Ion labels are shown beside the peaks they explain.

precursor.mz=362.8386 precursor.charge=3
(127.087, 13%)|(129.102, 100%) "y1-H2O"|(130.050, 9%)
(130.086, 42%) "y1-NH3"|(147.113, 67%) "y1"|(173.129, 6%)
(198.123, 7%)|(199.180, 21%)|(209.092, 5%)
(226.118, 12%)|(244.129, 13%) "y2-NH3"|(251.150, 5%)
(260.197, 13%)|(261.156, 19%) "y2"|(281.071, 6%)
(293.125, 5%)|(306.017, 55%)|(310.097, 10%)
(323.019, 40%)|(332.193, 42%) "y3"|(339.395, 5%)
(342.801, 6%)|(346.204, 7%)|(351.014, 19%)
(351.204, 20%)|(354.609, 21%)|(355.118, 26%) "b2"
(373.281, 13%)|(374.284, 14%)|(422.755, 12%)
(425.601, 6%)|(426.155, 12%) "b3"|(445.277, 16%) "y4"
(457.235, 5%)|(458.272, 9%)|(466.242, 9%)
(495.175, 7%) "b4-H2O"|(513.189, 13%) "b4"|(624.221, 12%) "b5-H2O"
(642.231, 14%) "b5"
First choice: [Carbamidomethyl]-C[Carbamidomethyl]HASEIANK (prob. 0.60); alternatively C[Carbamidomethyl]H[Carbamidomethyl]ASEIANK (prob. 0.15); alternatively another sequence or form (prob. 0.25)
Measured neutral mass: 1085.494 Da

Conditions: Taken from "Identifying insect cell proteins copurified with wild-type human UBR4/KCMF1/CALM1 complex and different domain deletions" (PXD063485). Sample: Trichoplusia ni. Sample conditions: strain: High Five cells; material: purified recombinant human UBR4/KCMF1/CALM1 complex with copurified insect proteins; extract: HisTrap affinity and size-exclusion purification. The peptides come from proteins digested with trypsin. The instrument was Orbitrap Exploris 480, and the fragmentation method was HCD.